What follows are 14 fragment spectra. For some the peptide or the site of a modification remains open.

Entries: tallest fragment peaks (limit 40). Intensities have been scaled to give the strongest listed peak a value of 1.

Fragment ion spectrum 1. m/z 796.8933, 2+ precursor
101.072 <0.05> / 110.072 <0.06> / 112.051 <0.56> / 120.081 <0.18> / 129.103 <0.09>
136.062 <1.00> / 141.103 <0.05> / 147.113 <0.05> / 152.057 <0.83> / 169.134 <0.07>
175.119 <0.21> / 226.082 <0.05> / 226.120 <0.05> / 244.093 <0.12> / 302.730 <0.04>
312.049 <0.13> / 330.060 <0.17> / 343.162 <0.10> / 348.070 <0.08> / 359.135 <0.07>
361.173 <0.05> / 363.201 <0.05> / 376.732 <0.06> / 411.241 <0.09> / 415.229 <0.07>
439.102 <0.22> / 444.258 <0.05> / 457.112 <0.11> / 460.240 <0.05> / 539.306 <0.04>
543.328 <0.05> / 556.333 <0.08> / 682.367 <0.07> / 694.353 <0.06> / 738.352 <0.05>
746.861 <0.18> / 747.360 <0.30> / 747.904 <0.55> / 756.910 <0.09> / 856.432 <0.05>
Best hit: SSSVVVDS[Phospho]PVPQRR
Confidence: 0.90
Competing matches: none
Modifications: phosphorylation on S8
Annotation: prec-H3PO4++ = 747.904, y1 = 175.119, b3-H2O = 244.093, b4-H2O = 343.162, y7-H3PO4++ = 411.241, y4 = 556.333, b5 = 460.240, imm Q = 101.072, b4 = 361.173, y4-NH3 = 539.306

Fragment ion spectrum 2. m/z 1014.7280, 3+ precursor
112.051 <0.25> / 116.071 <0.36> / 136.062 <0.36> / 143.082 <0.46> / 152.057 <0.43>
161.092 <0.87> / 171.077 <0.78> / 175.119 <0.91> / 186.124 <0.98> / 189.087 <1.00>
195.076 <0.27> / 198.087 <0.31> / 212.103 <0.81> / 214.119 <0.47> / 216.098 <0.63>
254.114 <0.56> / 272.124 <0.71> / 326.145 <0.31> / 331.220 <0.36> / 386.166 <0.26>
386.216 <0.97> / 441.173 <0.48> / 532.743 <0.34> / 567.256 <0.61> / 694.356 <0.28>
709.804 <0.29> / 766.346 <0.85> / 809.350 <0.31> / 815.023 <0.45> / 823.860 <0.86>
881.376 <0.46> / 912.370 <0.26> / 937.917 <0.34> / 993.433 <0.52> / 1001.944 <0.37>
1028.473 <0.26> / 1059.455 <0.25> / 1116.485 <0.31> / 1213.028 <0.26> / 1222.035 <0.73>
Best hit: TSTNPNNDQLDDLS[Phospho]TDS[Phospho]SEEMGAERR
Confidence: 0.15
Competing matches: TST[Phospho]NPNNDQLDDLSTDS[Phospho]SEEMGAERR, probability 0.10; TS[Phospho]TNPNNDQLDDLSTDS[Phospho]SEEMGAERR, probability 0.10; TSTNPNNDQLDDLST[Phospho]DS[Phospho]SEEMGAERR, probability 0.10
Annotation, taking the likeliest candidate: b2 = 189.087, y1 = 175.119, a2 = 161.092, b2-H2O = 171.077, b3-H2O = 272.124, y10-H3PO4++ = 567.256, int. PNND = 441.173, y2 = 331.220, y9++ = 532.743, int. NPN = 326.145, b4-H2O = 386.166

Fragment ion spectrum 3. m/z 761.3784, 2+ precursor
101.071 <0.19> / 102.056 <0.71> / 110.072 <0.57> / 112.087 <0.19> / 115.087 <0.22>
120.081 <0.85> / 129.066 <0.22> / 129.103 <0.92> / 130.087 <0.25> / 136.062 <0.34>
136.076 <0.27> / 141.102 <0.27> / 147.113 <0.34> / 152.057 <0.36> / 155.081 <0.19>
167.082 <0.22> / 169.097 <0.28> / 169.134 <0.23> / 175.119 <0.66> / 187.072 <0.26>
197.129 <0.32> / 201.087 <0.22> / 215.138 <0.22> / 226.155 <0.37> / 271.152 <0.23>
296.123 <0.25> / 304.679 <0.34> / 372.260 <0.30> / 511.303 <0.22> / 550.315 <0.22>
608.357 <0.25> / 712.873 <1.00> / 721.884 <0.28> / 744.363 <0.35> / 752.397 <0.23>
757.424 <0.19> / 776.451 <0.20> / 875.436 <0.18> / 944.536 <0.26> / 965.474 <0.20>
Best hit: QLESVASGDEFLAR
Confidence: 0.60
Competing matches: none
Annotation: imm F = 120.081, imm E = 102.056, y1 = 175.119, y9 = 965.474, imm R-NH3 = 112.087, a1 = 101.071

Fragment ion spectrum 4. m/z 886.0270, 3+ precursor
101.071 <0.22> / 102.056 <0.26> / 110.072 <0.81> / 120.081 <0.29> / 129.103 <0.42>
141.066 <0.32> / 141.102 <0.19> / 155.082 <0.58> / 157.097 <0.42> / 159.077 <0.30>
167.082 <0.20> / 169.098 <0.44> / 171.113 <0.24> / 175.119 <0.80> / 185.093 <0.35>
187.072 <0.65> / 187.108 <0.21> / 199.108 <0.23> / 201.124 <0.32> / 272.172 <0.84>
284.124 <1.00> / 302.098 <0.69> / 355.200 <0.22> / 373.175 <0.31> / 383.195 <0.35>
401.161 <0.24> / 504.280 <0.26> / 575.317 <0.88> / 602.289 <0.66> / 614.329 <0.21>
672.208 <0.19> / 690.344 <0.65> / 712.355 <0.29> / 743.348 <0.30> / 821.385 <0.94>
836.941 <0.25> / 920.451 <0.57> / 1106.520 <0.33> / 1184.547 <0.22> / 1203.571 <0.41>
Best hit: GEDVVDSDGEGEPS[Phospho]PGEVMDASLER
Confidence: 0.70
Competing matches: GEDVVDS[Phospho]DGEGEPSPGEVMDASLER, probability 0.20
Annotation, taking the likeliest candidate: int. GEP = 284.124, y7 = 821.385, y5 = 575.317, y1 = 175.119, b3 = 302.098, y11++ = 602.289, y6 = 690.344, b2 = 187.072, int. PG = 155.082, y8 = 920.451, y11 = 1203.571, int. PGEV = 383.195, y10 = 1106.520, int. SL = 201.124, a2 = 159.077, y4 = 504.280, imm E = 102.056

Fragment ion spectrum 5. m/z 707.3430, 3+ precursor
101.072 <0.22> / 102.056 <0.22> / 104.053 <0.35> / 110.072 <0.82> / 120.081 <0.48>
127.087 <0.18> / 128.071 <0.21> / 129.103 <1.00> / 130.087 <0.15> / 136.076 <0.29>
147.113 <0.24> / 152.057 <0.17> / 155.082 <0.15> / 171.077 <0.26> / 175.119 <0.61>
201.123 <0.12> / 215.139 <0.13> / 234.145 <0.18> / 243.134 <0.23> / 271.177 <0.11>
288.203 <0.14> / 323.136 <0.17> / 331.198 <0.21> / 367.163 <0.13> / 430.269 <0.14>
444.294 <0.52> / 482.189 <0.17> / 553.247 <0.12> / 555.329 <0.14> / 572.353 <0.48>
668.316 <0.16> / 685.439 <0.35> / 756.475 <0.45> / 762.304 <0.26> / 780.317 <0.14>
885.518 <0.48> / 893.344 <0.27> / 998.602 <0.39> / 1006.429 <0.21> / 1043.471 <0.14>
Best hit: ST[Phospho]PGPDDQMIIEAIQGVLR
Confidence: 0.80
Competing matches: S[Phospho]TPGPDDQMIIEAIQGVLR, probability 0.20
Annotation, taking the likeliest candidate: y1 = 175.119, y4 = 444.294, y8 = 885.518, y5 = 572.353, y7 = 756.475, y9 = 998.602, imm M = 104.053, y6 = 685.439, b2-H3PO4 = 171.077, imm E = 102.056, imm Q = 101.072, int. PGPDD = 482.189, y5-NH3 = 555.329, b8-H3PO4 = 780.317, y2 = 288.203, int. PGPD = 367.163, y2-NH3 = 271.177

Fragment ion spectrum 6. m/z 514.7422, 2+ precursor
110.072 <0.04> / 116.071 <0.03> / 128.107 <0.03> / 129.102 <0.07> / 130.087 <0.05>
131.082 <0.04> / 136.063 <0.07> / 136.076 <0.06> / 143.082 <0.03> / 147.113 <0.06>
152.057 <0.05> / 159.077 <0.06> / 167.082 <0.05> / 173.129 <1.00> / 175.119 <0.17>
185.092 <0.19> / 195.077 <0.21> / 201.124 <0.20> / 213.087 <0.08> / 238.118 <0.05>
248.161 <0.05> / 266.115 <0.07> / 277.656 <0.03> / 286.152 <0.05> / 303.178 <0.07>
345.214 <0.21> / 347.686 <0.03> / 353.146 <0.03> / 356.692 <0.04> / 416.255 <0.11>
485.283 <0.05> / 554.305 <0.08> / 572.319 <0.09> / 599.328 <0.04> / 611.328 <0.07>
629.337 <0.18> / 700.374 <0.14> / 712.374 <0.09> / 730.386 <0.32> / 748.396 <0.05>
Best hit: SLTGSS[Phospho]LQR
Confidence: 0.80
Competing matches: SLTGS[Phospho]SLQR, probability 0.15
Annotation, taking the likeliest candidate: a2 = 173.129, y7-H3PO4 = 730.386, b2 = 201.124, y6-H3PO4 = 629.337, y1 = 175.119, y3 = 416.255, y5-H3PO4 = 572.319, y2 = 303.178, int. TG = 159.077, y2-NH3 = 286.152, y4-H3PO4 = 485.283, int. TG-CO = 131.082

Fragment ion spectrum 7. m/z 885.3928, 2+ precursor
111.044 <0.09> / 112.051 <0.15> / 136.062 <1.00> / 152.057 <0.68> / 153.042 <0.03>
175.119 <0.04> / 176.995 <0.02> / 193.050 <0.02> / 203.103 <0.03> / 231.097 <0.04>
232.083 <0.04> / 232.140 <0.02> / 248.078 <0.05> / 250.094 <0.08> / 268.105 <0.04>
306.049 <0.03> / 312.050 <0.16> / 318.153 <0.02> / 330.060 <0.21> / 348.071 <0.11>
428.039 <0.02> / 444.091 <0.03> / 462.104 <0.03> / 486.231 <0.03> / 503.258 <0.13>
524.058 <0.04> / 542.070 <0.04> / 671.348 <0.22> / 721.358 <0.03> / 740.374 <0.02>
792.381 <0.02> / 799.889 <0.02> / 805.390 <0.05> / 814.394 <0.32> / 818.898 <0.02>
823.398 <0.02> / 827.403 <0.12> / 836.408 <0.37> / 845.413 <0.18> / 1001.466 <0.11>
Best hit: TESAAASGRTS[Phospho]PAPSSGR
Confidence: 0.80
Competing matches: none
Annotation: prec-H3PO4++ = 836.408, y7 = 671.348, y5 = 503.258, b11-H3PO4 = 1001.466, b2 = 231.097, y1 = 175.119, y5-NH3 = 486.231, y16-H3PO4++ = 721.358, a2 = 203.103, y2 = 232.140, y8-H3PO4 = 740.374

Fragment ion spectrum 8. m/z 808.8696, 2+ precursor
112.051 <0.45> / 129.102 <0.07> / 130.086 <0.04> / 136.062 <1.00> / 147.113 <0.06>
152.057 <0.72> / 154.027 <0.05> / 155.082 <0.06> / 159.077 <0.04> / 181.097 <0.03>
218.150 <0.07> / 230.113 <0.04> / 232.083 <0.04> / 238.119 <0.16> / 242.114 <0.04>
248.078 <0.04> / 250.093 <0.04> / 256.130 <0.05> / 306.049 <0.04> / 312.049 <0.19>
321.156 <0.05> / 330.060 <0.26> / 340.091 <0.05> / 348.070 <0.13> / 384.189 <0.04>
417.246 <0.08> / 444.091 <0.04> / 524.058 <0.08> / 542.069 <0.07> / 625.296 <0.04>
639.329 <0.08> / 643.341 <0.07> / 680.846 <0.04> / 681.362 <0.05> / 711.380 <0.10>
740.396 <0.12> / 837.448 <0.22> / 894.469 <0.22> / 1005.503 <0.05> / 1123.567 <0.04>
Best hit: SAT[Phospho]PGTQGPPPEAQAK
Confidence: 0.99
Competing matches: none
Modifications: phosphorylation on T3
Annotation: y8 = 837.448, y9 = 894.469, int. PGT-H2O = 238.119, y7 = 740.396, y13++ = 639.329, y4 = 417.246, y2 = 218.150, y1-H2O = 129.102, y6 = 643.341, y1 = 147.113, y10-NH3 = 1005.503, int. PGT = 256.130, b3 = 340.091, b2 = 159.077, b3-H3PO4 = 242.114, int. PGTQ = 384.189, y1-NH3 = 130.086, y14-H3PO4++ = 680.846, y11 = 1123.567, b7-H3PO4 = 625.296

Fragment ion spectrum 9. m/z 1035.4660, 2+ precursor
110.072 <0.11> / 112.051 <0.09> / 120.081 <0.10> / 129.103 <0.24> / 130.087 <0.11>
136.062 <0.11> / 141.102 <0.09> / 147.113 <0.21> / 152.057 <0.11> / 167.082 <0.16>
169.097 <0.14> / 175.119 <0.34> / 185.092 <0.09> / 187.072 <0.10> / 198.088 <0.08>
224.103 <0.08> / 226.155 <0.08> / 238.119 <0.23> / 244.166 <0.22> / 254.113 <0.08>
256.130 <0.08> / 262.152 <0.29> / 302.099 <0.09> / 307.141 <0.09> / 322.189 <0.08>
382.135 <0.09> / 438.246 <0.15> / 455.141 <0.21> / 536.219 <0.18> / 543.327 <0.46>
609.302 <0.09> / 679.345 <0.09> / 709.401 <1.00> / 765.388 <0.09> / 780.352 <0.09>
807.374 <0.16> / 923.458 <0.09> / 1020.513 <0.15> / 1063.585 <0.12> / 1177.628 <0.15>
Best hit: TT[Phospho]SPASGLGGPGSIPS[Phospho]PAISR
Confidence: 0.35
Competing matches: TTSPAS[Phospho]GLGGPGSIPS[Phospho]PAISR, probability 0.20; TTS[Phospho]PASGLGGPGSIPS[Phospho]PAISR, probability 0.15; T[Phospho]TSPASGLGGPGSIPS[Phospho]PAISR, probability 0.15
Annotation, taking the likeliest candidate: y7-H3PO4 = 709.401, y5 = 543.327, y1 = 175.119, y2 = 262.152, int. SPA-H2O = 238.119, y7 = 807.374, y13-H3PO4 = 1177.628, y11-H3PO4 = 1063.585, b2-H3PO4 = 185.092, int. SPA = 256.130

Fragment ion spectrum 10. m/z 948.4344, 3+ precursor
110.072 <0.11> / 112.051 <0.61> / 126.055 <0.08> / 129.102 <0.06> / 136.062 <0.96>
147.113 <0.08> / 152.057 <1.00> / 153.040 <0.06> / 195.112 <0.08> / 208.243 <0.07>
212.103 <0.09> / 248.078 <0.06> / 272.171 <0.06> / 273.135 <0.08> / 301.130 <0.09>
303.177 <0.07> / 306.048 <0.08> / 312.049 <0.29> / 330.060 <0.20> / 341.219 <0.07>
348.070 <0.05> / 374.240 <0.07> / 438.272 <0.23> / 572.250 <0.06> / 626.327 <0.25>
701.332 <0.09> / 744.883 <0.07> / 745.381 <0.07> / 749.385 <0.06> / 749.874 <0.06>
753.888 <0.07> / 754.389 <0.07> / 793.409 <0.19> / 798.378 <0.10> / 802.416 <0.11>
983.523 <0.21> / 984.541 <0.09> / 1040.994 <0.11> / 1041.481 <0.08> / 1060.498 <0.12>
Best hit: TMTHTATSNTNPPPS[Phospho]NQPQQQQGGIK
Confidence: 0.15
Competing matches: TMTHTATS[Phospho]NTNPPPSNQPQQQQGGIK, probability 0.15; TMTHTAT[Phospho]SNTNPPPSNQPQQQQGGIK, probability 0.10; TMTHTATSNT[Phospho]NPPPSNQPQQQQGGIK, probability 0.10
Annotation, taking the likeliest candidate: y9 = 983.523, y15-H3PO4++ = 793.409, imm H = 110.072, y19-H2O++ = 1041.481, y1 = 147.113, y14-H3PO4++ isotope = 745.381, y4 = 374.240, y14-H3PO4++ = 744.883, b5 = 572.250, y1-H2O = 129.102

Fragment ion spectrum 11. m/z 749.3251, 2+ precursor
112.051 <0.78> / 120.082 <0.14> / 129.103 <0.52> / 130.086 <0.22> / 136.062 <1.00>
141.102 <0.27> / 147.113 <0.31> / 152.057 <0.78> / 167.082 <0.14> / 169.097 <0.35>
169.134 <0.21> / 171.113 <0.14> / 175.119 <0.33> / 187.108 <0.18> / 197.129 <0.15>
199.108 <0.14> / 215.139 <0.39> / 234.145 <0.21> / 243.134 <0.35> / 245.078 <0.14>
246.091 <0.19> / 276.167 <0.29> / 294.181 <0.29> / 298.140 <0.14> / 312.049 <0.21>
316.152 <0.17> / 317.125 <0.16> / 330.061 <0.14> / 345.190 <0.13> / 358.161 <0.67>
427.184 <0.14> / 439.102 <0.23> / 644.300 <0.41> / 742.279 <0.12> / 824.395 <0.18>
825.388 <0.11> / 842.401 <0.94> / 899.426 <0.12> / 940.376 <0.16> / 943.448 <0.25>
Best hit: IEDVTPTPSDS[Phospho]TR
Confidence: 0.85
Competing matches: IEDVTPTPS[Phospho]DSTR, probability 0.05; IEDVTPTPSDST[Phospho]R, probability 0.05
Modifications: phosphorylation on S11
Annotation, taking the likeliest candidate: y8-H3PO4 = 842.401, b3 = 358.161, y6-H3PO4 = 644.300, a2 = 215.139, b2 = 243.134, y1 = 175.119, y2 = 276.167, y9-H3PO4 = 943.448, int. DVT = 316.152, y8 = 940.376, int. DVT-H2O = 298.140, y3-H3PO4 = 345.190, y6 = 742.279

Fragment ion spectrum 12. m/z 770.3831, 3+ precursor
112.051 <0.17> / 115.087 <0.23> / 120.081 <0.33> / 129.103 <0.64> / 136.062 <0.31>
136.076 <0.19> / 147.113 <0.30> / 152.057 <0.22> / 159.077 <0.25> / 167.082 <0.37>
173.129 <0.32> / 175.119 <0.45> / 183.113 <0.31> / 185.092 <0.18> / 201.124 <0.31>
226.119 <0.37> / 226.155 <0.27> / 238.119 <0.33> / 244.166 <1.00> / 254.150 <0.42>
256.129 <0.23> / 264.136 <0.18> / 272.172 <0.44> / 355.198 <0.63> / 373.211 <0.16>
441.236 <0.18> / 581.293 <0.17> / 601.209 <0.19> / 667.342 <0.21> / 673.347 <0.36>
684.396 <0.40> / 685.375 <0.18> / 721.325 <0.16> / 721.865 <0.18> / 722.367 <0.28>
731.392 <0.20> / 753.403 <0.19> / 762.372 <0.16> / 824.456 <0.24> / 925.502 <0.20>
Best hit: LSAASTATPSAVASATAS[Phospho]PTLEPK
Confidence: 0.90
Competing matches: none
Modifications: phosphorylation on S18
Annotation: y2 = 244.166, y1-H2O = 129.103, y3-H2O = 355.198, b3-H2O = 254.150, y6 = 684.396, int. PSA-H2O = 238.119, a2 = 173.129, b2-H2O = 183.113, b2 = 201.124, y1 = 147.113, y2-H2O = 226.155, y8-H3PO4 = 824.456, int. PSA = 256.129, y9-H3PO4 = 925.502, int. PTLE = 441.236, y3 = 373.211

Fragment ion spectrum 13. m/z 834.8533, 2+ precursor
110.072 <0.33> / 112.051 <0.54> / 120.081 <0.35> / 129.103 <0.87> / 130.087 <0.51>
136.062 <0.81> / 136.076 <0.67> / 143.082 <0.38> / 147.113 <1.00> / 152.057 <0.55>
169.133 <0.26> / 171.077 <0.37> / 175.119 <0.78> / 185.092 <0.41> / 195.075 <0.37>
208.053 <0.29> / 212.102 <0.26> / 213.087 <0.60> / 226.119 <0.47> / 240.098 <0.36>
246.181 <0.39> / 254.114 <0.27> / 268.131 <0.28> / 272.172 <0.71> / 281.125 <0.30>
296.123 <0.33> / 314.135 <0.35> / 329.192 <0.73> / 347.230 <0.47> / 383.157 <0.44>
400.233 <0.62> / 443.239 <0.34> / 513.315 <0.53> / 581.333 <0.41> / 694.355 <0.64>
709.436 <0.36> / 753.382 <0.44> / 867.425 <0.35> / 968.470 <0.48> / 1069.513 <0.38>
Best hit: [Acetyl]-TS[Phospho]TSTTTNGDSFTVK
Confidence: 0.65
Competing matches: [Acetyl]-TST[Phospho]STTTNGDSFTVK, probability 0.15; [Acetyl]-T[Phospho]STSTTTNGDSFTVK, probability 0.10
Annotation, taking the likeliest candidate: y1 = 147.113, y1-H2O = 129.103, b2-H3PO4 = 213.087, y1-NH3 = 130.087, y9 = 968.470, y3 = 347.230, y7 = 753.382, y5 = 581.333, y2 = 246.181, y10 = 1069.513, imm F = 120.081, b3-H3PO4 = 314.135, y8 = 867.425

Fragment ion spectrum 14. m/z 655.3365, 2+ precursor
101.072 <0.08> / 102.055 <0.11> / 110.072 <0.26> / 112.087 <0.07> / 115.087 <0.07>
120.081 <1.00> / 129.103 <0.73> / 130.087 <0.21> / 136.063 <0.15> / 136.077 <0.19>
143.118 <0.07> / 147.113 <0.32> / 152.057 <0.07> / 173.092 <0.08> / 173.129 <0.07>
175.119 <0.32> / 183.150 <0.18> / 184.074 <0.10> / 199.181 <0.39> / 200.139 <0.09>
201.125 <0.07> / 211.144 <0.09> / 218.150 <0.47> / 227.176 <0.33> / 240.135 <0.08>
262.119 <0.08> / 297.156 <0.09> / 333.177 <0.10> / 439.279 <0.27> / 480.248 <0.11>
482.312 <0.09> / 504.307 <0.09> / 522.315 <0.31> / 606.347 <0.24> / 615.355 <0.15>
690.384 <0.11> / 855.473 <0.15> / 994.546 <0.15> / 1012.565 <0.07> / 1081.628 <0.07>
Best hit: RGPKT[Phospho]PIFDAK
Confidence: 0.99
Competing matches: none
Modifications: phosphorylation on T5
Annotation: imm F = 120.081, y1-H2O = 129.103, y2 = 218.150, y1 = 147.113, b5-H3PO4 = 522.315, b4 = 439.279, prec-H3PO4++ = 606.347, y1-NH3 = 130.087, int. PI-CO = 183.150, b9-H3PO4 = 994.546, y6 = 690.384, y4 = 480.248, y3 = 333.177, y2-H2O = 200.139, int. PI = 211.144, y2-NH3 = 201.125, imm R-NH3 = 112.087

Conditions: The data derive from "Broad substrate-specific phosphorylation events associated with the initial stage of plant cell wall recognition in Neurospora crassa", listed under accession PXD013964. The origin of the sample is Neurospora crassa. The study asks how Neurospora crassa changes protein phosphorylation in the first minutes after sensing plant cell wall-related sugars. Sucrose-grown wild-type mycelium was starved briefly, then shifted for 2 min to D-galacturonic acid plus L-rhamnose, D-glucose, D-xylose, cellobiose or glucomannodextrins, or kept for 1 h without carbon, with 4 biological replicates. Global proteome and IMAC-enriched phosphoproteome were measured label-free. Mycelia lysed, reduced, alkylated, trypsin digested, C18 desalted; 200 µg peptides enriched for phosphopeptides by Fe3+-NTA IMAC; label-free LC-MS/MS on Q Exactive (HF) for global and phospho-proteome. Proteins were cut into peptides with trypsin.